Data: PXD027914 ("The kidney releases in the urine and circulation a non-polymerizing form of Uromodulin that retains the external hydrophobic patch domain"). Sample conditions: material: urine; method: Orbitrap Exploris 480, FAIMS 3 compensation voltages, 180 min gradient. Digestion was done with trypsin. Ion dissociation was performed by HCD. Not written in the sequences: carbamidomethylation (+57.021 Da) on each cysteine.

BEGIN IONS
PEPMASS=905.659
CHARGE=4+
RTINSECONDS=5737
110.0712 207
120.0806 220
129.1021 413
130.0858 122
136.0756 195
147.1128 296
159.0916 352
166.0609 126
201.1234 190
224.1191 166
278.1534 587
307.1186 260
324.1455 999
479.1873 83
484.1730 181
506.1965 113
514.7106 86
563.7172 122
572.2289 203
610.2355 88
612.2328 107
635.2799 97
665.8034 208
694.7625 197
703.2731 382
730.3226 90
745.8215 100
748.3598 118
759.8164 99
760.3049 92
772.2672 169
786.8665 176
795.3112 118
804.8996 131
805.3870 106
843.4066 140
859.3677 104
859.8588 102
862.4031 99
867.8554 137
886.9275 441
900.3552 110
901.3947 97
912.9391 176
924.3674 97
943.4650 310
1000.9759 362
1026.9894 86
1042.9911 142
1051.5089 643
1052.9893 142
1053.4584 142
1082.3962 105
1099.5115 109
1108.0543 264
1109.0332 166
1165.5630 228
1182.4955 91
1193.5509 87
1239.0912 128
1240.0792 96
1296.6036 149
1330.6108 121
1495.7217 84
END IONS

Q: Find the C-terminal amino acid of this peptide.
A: Lysine, i.e. K.

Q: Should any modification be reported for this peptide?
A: Yes, record deamidation on N10.

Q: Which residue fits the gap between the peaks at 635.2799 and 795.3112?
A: A gap of 160.0313 fits cysteine (C) with carbamidomethylation, residue mass 160.0306.

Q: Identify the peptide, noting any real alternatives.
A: WHCQCKQDFN[Deamidated]ITDISLLEHRLECGANDMK [98%]

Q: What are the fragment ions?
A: b2 324.1455, y18^2 1051.5089, y2 278.1534, y15^2 886.9275, y1-18 129.1021, b10^2 703.2731, y17^2 1000.9759, W immonium 159.0916, y16^2 943.4650, y1 147.1128, y19^2 1108.0543, y20^2 1165.5630, F immonium 120.0806, y11^2 665.8034, H immonium 110.0712, b8^2 572.2289, b10-17^2 694.7625, internal-IS 201.1234, b3 484.1730, y13^2 786.8665, b5 772.2672, y22^2 1296.6036, y18-17^2 1042.9911, y14^2 843.4066, b13^2 867.8554, y21^2 1239.0912, b8-17^2 563.7172, y1-17 130.0858, y11 1330.6108, y7 795.3112, b7-17^2 506.1965, b6 900.3552, y27^3 1099.5115, b4 612.2328, b11^2 759.8164, y6 635.2799, y8 924.3674, p-17^4 901.3947, y12^2 730.3226, y10 1193.5509, b7^2 514.7106

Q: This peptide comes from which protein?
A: Uromodulin (UMOD, P07911), residues 313 to 341.

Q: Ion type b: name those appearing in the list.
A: b2, b3, b4, b5, b6, b7, b8, b10, b11 and b13.

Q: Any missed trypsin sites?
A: Cleavage was missed after K6 and R20, for a total of 2.

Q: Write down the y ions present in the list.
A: y1, y2, y6, y7, y8, y10, y11, y12, y13, y14, y15, y16, y17, y18, y19, y20, y21, y22 and y27.